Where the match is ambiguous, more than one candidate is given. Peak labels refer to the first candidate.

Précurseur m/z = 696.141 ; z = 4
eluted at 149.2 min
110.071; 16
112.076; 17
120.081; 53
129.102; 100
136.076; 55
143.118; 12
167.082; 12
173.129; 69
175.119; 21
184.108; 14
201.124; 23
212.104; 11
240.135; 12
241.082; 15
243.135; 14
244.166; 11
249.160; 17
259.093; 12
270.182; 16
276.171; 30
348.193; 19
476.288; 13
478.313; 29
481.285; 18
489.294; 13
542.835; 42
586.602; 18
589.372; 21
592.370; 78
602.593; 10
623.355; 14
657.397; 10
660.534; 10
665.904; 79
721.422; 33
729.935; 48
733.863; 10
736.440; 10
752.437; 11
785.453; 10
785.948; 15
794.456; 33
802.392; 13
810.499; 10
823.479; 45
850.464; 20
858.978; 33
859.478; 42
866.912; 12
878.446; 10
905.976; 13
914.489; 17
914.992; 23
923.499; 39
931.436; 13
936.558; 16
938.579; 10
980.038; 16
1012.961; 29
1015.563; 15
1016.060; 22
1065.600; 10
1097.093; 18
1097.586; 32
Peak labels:
imm F: 120.08
imm Y: 136.08
a2: 173.13
y1: 175.12
b2: 201.12
int(EE-H2O): 241.08
int(IE): 243.14
int(EE): 259.09
int(FK): 276.17
b3: 348.19
b4: 476.29
y8²⁺: 478.31
y9²⁺: 542.84
b5: 589.37
y10²⁺: 592.37
y11-NH3²⁺: 657.40
y11²⁺: 665.90
y12-NH3²⁺: 721.42
y12²⁺: 729.94
b6: 752.44
y13-H2O²⁺: 785.45
y13-NH3²⁺: 785.95
y13²⁺: 794.46
y7-NH3: 810.50
b7: 823.48
y14-NH3²⁺: 850.46
y14²⁺: 858.98
y14²⁺+i: 859.48
y15-H2O²⁺: 914.49
y15-NH3²⁺: 914.99
y15²⁺: 923.50
b8: 936.56
y16²⁺: 980.04
y17²⁺: 1015.56
y17²⁺+i: 1016.06
b9: 1065.60
y18²⁺: 1097.09
y18²⁺+i: 1097.59
ID: SIFKIYAIEEEQFVEKLNLRVGR
Estimated confidence: very high
Formula: C128H205N33O36
Calculated mass: 2780.5225 Da
Share of listed intensity explained: 71%
Bonds covered: 15 of 22
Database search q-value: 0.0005
Stretches of unproven order: S1-I2, K16-G22

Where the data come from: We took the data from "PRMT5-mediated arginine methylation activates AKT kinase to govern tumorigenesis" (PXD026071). Sample from Homo sapiens. The study asks whether arginine methylation directly regulates AKT kinase activity and identifies PRMT5-mediated symmetric dimethylation of AKT1 at R391. For mass spectrometry, HA-AKT1 was expressed in HEK293T cells, immunoprecipitated, gel-purified and digested to map the methylation site. Conditions of this sample: strain: HEK293T; material: cells; genotype: HA-AKT1 overexpression; time: 48 h post transfection; extract: HA immunoprecipitation, AKT1 gel band. The proteins were cleaved with trypsin. How were the spectra acquired? On Orbitrap Fusion Lumos, using HCD.